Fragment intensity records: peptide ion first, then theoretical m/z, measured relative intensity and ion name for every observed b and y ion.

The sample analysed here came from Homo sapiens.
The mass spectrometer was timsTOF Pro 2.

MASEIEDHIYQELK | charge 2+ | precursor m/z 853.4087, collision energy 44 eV
260.197 999 y2
419.159 878 b4
517.298 352 y4
532.244 578 b5
661.286 381 b6
680.361 785 y5
776.313 358 b7
793.445 393 y6
913.372 595 b8
930.504 306 y7
1026.456 358 b9
1045.531 433 y8
1174.574 271 y9
1317.578 838 b11
1416.701 243 y11
1503.733 352 y12
1559.705 421 b13

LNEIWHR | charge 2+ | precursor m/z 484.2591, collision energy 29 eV
312.178 314 y2
357.177 384 b3
498.257 999 y3
611.341 522 y4
740.384 430 y5
793.399 463 b6
854.427 203 y6

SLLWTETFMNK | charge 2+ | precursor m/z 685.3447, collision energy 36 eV
201.123 365 b2
261.156 675 y2
314.207 584 b3
392.196 566 y3
500.287 329 b4
539.265 410 y4
601.334 561 b5
640.312 894 y5
730.377 141 b6
769.355 424 y6
831.425 260 b7
870.403 999 y7
1056.482 753 y8
1169.566 306 y9